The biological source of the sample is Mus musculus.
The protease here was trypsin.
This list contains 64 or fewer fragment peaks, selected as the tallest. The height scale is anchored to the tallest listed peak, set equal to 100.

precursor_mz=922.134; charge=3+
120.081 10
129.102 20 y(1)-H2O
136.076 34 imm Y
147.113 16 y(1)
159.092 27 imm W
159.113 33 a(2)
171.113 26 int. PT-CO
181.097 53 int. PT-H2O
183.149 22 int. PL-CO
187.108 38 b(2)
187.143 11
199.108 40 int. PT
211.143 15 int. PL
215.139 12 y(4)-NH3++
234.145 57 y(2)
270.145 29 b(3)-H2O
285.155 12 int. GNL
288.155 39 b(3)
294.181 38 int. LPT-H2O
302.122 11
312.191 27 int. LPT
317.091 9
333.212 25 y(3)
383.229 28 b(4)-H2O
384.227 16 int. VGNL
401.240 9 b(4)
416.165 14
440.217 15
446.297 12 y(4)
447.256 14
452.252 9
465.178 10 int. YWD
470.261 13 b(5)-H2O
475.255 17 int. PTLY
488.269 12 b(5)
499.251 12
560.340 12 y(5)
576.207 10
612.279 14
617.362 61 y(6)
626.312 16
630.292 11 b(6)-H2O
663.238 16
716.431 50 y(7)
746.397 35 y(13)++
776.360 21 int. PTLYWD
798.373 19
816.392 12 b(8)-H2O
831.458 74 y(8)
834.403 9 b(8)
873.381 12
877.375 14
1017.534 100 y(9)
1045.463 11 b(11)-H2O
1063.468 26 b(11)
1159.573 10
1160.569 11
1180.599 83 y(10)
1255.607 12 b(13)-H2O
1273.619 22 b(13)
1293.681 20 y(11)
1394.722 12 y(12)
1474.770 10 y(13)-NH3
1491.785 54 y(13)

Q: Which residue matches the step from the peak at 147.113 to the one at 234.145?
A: The observed gap, 87.032, agrees with the residue mass of serine (S), 87.032.

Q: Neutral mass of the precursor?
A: 2763.380 Da; that is (m/z − 1.00728) times 3.

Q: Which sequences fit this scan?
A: SVTLSC[Carbamidomethyl]SVGGDPLPTLYWDVGNLVSK
Confidence: 99%
Alternatives: none in contention

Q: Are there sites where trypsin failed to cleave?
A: Zero.